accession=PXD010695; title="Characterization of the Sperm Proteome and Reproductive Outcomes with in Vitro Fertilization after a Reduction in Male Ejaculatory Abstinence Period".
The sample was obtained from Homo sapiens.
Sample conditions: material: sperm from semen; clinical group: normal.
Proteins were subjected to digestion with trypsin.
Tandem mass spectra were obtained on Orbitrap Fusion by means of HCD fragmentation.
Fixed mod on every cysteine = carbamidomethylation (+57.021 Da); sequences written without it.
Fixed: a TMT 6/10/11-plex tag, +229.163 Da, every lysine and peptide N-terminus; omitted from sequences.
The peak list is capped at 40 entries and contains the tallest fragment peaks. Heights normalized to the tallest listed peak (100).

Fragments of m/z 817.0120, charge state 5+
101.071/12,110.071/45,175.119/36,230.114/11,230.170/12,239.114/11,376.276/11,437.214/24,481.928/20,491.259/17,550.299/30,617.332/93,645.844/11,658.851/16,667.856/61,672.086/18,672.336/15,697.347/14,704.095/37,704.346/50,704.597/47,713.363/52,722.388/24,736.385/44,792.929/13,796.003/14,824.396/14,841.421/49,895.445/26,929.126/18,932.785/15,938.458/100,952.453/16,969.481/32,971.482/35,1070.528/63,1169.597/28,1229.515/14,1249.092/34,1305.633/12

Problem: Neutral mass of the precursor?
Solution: Subtract 1.00728 from the m/z and multiply the result by 5: 4080.024 Da.

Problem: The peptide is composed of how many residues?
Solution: Residues: 29.

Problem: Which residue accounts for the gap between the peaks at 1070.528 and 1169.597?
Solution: For a gap of 99.069, the match is valine (V), with residue mass 99.068.

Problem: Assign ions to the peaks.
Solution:
175.119 → y1
437.214 → y3
550.299 → y4
713.363 → y5
841.421 → y6
969.481 → y7
1070.528 → y8
1169.597 → y9
1249.092 → y20^2
1305.633 → y21^2
617.332 → b6^2
667.856 → b7^2
736.385 → b8^2
491.259 → b8^3
792.929 → b9^2
895.445 → b18^3
938.458 → b19^3
971.482 → b20^3
824.396 → y6-NH3
952.453 → y7-NH3
658.851 → b7-H2O^2
230.114 → int TQ
239.114 → int TH
101.071 → immonium Q
110.071 → immonium H
230.170 → cleaved tag

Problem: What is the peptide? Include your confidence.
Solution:
1) LKECEDTHLGEEVDRNWNEVVTQQYLFDR - confident

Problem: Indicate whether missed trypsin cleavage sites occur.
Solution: Missed after K2 and R15; count 2.

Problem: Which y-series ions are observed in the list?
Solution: y1, y3, y4, y5, y6, y7, y8, y9, y20 and y21.

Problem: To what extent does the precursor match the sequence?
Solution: The theoretical value, m/z 817.0083, yields a relative error of +4.5 ppm.

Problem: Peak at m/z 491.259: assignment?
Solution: m/z: 491.259 | Ion: b8^3 | Description: the first 8 residues (LKECEDTH), charge 3+